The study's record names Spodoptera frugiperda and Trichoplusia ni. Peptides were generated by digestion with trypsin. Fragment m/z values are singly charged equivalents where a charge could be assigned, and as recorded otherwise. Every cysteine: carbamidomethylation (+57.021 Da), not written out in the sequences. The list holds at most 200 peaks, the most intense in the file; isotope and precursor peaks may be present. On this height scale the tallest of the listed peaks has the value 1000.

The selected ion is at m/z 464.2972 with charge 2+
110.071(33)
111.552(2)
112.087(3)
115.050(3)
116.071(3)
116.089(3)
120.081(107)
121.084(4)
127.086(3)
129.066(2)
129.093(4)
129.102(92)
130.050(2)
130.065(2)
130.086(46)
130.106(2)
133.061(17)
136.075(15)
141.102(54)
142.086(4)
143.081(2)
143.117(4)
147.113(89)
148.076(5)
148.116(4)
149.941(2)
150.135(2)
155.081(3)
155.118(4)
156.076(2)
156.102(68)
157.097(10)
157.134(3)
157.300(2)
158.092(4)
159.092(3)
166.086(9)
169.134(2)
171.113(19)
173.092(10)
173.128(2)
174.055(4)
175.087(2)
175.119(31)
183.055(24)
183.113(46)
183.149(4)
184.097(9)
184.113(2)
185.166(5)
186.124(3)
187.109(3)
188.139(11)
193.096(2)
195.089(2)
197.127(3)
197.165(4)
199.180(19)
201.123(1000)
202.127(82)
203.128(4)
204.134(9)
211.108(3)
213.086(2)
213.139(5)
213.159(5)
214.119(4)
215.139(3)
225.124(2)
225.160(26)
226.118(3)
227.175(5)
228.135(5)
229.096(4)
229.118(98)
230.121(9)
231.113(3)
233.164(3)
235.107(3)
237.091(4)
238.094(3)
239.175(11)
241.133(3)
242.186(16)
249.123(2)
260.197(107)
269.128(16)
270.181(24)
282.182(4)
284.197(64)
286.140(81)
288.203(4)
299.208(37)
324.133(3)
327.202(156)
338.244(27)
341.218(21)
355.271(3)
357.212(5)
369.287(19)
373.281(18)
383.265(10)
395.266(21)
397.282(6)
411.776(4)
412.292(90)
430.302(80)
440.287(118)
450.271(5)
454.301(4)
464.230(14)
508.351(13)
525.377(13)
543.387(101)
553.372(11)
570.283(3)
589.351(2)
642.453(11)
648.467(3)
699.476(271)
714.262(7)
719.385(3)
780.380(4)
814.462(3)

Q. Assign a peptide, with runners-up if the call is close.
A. DIGVIGLIK
Conf.: secure, 99%

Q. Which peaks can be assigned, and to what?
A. 129.102 -> y1-H2O; 130.086 -> y1-NH3; 143.117 -> internal IG-CO; 147.113 -> y1; 148.116 -> y1 iso1; 157.097 -> internal GV; 171.113 -> internal IG; 185.166 -> internal VI-CO; 199.180 -> internal LI-CO; 201.123 -> a2; 202.127 -> a2 iso1; 203.128 -> a2 iso2; 211.108 -> b2-H2O; 213.159 -> internal VI; 227.175 -> internal LI; 229.118 -> b2; 230.121 -> b2 iso1; 242.186 -> y2-H2O; 260.197 -> y2; 270.181 -> internal IGV; 284.197 -> internal IGL; 286.140 -> b3; 327.202 -> internal GVIG; 355.271 -> y3-H2O; 373.281 -> y3; 383.265 -> internal IGVI; 397.282 -> internal IGLI; 412.292 -> y4-H2O; 430.302 -> y4; 543.387 -> y5; 642.453 -> y6; 699.476 -> y7

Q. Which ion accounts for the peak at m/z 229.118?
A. m/z 229.118 is due to b2, that is, the first 2 residues (DI), charge 1+.

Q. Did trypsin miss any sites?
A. Zero.

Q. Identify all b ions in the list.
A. b2 and b3.

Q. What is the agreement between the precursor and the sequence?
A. Calc. m/z 464.2973, error -0.2 ppm.